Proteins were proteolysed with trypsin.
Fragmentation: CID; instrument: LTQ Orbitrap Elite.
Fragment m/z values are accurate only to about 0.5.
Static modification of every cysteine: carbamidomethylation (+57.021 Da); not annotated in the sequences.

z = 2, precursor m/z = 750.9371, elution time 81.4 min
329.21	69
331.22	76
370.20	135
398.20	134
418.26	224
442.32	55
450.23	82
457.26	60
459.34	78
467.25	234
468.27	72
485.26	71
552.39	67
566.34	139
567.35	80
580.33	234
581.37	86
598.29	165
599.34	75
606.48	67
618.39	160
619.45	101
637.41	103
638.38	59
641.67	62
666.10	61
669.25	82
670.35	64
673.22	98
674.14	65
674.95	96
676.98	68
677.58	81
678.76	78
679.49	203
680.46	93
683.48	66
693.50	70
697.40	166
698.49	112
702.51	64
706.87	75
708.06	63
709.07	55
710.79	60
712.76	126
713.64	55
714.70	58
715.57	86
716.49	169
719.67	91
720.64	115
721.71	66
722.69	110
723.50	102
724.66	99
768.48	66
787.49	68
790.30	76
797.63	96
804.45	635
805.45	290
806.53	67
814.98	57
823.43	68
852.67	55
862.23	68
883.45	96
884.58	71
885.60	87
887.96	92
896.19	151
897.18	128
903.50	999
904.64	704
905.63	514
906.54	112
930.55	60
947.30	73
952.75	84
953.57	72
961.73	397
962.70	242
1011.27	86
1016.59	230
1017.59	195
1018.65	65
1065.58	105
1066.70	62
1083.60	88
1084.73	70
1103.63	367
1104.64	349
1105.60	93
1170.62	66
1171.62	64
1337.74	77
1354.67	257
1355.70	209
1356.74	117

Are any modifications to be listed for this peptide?
None to report.

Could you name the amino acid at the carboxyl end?
Lysine, written K.

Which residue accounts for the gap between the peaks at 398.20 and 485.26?
Subtraction gives 87.06, which matches the residue mass of serine (S) (87.03).

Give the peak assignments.
| m/z | ion |
|---|---|
| 331.22 | y3 |
| 418.26 | y4 |
| 618.39 | y6 |
| 804.45 | y8 |
| 903.50 | y9 |
| 1016.59 | y10 |
| 1103.63 | y11 |
| 552.39 | y11(2+) |
| 637.41 | y13(2+) |
| 722.69 | y15(2+) |
| 398.20 | b5 |
| 485.26 | b6 |
| 598.29 | b7 |
| 697.40 | b8 |
| 768.48 | b9 |
| 883.45 | b10 |
| 1083.60 | b12 |
| 1170.62 | b13 |
| 1354.67 | b15 |
| 787.49 | y8-NH3 |
| 467.25 | b6-H2O |
| 580.33 | b7-H2O |
| 679.49 | b8-H2O |
| 1065.58 | b12-H2O |
| 370.20 | a5 |
| 457.26 | a6 |
| 581.37 | b7-H2O isotope |
| 599.34 | b7 isotope |
| 680.46 | b8-H2O isotope |
| 805.45 | y8 isotope |
| 904.64 | y9 isotope |
| 1066.70 | b12-H2O isotope |
| 1084.73 | b12 isotope |
| 1355.70 | b15 isotope |

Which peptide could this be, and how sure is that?
GVAGLSIVADSLSAIK
Posterior probability: 99%
Also possible: -